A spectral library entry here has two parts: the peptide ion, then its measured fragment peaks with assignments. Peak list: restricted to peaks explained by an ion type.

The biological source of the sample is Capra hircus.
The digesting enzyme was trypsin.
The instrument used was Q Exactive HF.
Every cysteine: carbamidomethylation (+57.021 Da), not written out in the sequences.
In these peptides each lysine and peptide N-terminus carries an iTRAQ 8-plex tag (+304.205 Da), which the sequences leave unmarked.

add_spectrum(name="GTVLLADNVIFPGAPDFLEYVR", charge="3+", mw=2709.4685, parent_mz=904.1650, ions=[(127.087, 4.0, "PG-CO internal"), (155.082, 33.2, "PG internal"), (175.119, 18.7, "y1"), (185.128, 4.3, "LA internal"), (187.072, 5.4, "AD internal"), (213.087, 12.6, "PD internal"), (226.119, 23.4, "PGA internal"), (230.078, 9.5, "DN internal"), (274.189, 3.6, "y2"), (284.126, 3.1, "APD internal"), (300.156, 5.9, "LAD internal"), (301.115, 9.8, "ADN internal"), (302.151, 6.7, "FPG internal"), (360.156, 12.8, "PDF internal"), (362.230, 6.8, "b1"), (400.183, 3.5, "ADNV internal"), (414.198, 4.1, "LADN internal"), (437.251, 12.5, "y3"), (463.278, 16.9, "b2"), (473.239, 4.7, "PDFL internal"), (519.767, 4.8, "y8^2"), (534.352, 6.7, "a3"), (544.340, 5.7, "b3-H2O"), (562.346, 62.3, "b3"), (566.294, 6.1, "y4"), (602.282, 6.7, "PDFLE internal"), (647.438, 4.4, "a4"), (675.430, 100.0, "b4"), (679.380, 6.6, "y5"), (760.520, 3.3, "a5"), (765.346, 3.3, "PDFLEY internal"), (788.514, 49.7, "b5"), (826.446, 39.2, "y6"), (859.552, 20.6, "b6"), (941.474, 8.7, "y7"), (974.580, 38.5, "b7"), (1038.526, 42.3, "y8"), (1060.626, 4.6, "a8"), (1088.622, 49.5, "b8"), (1109.582, 5.1, "y9"), (1166.585, 17.7, "y10"), (1187.690, 14.4, "b9"), (1263.639, 57.6, "y11"), (1410.711, 16.8, "y12"), (1523.792, 6.5, "y13")])
Conf.: 99%

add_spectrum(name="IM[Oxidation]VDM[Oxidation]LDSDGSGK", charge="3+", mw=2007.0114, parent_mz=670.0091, ions=[(390.300, 16.0, "a1"), (418.292, 100.0, "b1"), (451.315, 37.5, "y1"), (501.330, 20.4, "b2-CH4SO"), (508.339, 50.7, "y2"), (565.326, 67.0, "b2"), (595.366, 21.5, "y3"), (652.395, 41.4, "y4"), (664.393, 17.0, "b3"), (715.427, 25.0, "b4-CH4SO"), (767.423, 9.9, "y5"), (779.418, 54.6, "b4"), (836.435, 10.6, "y6-H2O"), (854.443, 15.5, "y6"), (862.459, 19.4, "b5-CH4SO")])
Conf.: 99%